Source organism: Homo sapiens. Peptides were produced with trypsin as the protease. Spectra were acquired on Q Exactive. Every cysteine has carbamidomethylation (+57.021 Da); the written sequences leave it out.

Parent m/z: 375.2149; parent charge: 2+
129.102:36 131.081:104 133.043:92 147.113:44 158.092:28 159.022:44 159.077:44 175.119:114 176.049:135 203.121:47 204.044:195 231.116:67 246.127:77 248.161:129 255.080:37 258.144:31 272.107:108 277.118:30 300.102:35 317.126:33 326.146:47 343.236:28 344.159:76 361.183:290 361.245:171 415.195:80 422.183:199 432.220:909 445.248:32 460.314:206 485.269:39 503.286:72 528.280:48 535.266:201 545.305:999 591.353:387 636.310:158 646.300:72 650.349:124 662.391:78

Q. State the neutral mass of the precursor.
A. From (m/z − 1.00728) × 2 we get 748.415 Da.

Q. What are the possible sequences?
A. SAMVLTK
Est. probability: 99%

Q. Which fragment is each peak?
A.
129.102: y1-H2O
131.081: a2
147.113: y1
159.077: b2
248.161: y2
272.107: b3-H2O
343.236: y3-H2O
361.245: y3
445.248: int. MVLT
460.314: y4
591.353: y5
662.391: y6

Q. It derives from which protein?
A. Endoplasmic reticulum chaperone BiP (HSPA5, P11021), residues 146 to 152.

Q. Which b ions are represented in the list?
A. b2.

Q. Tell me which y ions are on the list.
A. y1, y2, y3, y4, y5 and y6.